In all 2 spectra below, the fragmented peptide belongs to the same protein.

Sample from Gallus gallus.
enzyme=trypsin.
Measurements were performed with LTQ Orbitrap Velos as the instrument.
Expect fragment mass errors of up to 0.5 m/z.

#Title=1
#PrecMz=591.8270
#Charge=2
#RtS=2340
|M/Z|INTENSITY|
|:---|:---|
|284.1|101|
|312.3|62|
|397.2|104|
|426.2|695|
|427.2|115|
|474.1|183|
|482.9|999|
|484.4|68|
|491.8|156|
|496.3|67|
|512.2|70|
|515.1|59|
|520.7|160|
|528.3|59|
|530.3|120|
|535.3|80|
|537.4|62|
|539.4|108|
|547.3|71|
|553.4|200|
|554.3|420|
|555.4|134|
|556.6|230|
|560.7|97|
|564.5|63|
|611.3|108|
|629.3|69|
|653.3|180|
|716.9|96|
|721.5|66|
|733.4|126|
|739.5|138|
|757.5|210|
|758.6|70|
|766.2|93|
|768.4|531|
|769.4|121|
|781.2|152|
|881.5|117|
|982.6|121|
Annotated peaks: 284.1 b3-H2O; 397.2 b4-H2O; 426.2 y4; 427.2 y4 iso1; 482.9 y9-H2O++; 491.8 y9++; 512.2 b5-H2O; 530.3 b5; 535.3 y10++; 554.3 y5; 555.4 y5 iso1; 611.3 b6-H2O; 629.3 b6; 653.3 y6; 739.5 b7-H2O; 757.5 b7; 758.6 b7 iso1; 768.4 y7; 769.4 y7 iso1; 881.5 y8; 982.6 y9
Best match: ISTIDVQPGPR 0.99

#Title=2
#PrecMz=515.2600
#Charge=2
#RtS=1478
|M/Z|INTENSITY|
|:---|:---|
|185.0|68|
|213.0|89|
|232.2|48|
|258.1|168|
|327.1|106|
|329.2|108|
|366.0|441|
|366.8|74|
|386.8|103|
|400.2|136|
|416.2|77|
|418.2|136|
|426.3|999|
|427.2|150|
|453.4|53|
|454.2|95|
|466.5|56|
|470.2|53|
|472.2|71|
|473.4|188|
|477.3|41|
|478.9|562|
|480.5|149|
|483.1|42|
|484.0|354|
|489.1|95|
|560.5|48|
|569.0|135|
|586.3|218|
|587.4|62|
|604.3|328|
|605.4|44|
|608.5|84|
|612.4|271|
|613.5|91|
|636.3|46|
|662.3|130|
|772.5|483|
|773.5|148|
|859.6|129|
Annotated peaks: 232.2 y2; 258.1 b2; 329.2 y3; 386.8 y7++; 400.2 b3-H2O; 418.2 b3; 426.3 y4; 427.2 y4 iso1; 586.3 b5-H2O; 587.4 b5-H2O iso1; 604.3 b5; 605.4 b5 iso1; 612.4 y6; 613.5 y6 iso1; 772.5 y7; 773.5 y7 iso1; 859.6 y8
Best match: [+57.0215]-LSC[+57.0215]VSPPGR 0.85

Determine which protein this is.
Zona pellucida glycoprotein 1 (ZP1, A0A8V0Z7G6).

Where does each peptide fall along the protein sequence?
LSCVSPPGR (655-663), ISTIDVQPGPR (762-772).

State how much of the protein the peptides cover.
Out of 1100 residues, 20; that is 2%.